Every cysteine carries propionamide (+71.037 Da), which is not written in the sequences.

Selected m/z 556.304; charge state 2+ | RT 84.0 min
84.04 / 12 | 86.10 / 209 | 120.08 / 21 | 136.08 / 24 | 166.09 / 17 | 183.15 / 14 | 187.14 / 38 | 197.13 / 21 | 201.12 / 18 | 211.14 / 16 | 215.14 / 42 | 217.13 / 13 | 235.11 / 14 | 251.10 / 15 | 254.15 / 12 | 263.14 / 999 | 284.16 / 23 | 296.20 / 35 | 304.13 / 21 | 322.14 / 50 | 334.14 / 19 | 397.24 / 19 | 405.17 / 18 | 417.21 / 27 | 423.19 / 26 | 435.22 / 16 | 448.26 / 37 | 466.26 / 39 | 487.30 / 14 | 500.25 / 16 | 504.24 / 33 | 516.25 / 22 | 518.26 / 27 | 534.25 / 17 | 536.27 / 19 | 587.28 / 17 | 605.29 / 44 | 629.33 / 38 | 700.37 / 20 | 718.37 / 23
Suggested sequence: LTSYALSIPF
Chance of being right: 70%
Measured neutral mass: 1110.593 Da
Fragment ions: 86.10 = immonium L/I | 120.08 = immonium F | 136.08 = immonium Y | 166.09 = y1 | 183.15 = IP-CO internal | 187.14 = a2 | 197.13 = b2-H2O | 201.12 = LS internal | 211.14 = IP internal | 215.14 = b2 | 235.11 = YA internal | 251.10 = SY internal | 263.14 = y2 | 284.16 = b3-H2O | 304.13 = SYA-H2O internal | 322.14 = SYA internal | 423.19 = TSYA internal | 435.22 = SYAL internal | 518.26 = b5-H2O | 536.27 = b5 | 718.37 = b7-H2O

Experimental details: In terms of species, the sample is from Bos taurus. Recorded for this sample: strain: German Holstein; material: kidney cortex and medulla; medium: total mixed ration, 15% crude protein. Proteins were proteolysed with trypsin. Acquisition was done on Q Exactive HF.